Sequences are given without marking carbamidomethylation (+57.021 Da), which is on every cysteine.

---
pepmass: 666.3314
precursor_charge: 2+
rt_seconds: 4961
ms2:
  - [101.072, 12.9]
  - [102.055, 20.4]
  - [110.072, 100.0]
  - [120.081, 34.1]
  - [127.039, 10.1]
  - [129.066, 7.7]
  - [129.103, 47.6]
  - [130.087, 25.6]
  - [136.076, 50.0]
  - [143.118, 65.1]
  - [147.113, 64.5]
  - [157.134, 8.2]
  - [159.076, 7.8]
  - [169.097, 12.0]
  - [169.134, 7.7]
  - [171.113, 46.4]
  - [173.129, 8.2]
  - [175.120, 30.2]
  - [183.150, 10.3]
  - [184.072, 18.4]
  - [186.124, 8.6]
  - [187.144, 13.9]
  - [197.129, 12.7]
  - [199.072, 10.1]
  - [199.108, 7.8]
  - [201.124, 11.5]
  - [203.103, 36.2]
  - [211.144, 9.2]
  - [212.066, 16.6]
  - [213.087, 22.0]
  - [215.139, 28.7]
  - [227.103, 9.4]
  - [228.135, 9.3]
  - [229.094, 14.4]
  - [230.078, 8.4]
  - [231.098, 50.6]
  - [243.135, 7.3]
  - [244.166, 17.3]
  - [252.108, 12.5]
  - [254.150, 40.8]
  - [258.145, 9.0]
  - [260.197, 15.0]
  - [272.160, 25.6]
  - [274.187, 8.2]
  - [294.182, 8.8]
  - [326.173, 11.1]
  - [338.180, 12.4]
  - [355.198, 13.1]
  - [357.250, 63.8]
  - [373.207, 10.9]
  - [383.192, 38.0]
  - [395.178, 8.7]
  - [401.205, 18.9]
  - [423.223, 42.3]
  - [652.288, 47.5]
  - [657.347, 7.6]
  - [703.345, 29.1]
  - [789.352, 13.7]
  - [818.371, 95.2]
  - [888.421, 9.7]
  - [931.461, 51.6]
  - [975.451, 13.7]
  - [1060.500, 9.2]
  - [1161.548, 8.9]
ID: GLTEIN[Deamidated]GCEPLK - firm, 99%
Modified residues: deamidation on N6
Error: +3.3 ppm
Bond coverage: 8 of 11
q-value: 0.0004
From protein: E1 ubiquitin-activating enzyme (uba-1, Q27481)
Protein positions: 307-318
Precursor neutral mass: 1330.648 Da
Ion assignments: E immonium = 102.06 | y1-H2O = 129.10 | y1-NH3 = 130.09 | a2 = 143.12 | y1 = 147.11 | b2 = 171.11 | int. PL-CO = 183.15 | int. LT-CO = 187.14 | int. LT-H2O = 197.13 | int. EP-CO = 199.11 | int. TE-CO = 203.10 | int. PL = 211.14 | int. TE-H2O = 213.09 | int. LT = 215.14 | int. EP = 227.10 | int. TE = 231.10 | int. EI = 243.14 | a3 = 244.17 | b3-H2O = 254.15 | y2 = 260.20 | b3 = 272.16 | y3 = 357.25 | a4 = 373.21 | b4-H2O = 383.19 | b4 = 401.21 | y6 = 703.35 | y7 = 818.37 | y8 = 931.46 | y9 = 1060.50 | y10 = 1161.55

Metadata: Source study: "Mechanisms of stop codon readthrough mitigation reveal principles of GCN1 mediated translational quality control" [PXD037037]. Species in the dataset: Caenorhabditis elegans and Homo sapiens. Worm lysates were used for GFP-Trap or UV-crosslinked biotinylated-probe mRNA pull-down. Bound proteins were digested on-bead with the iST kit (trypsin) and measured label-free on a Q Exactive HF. Digestion enzyme: trypsin. Instrument: Q Exactive HF, HCD.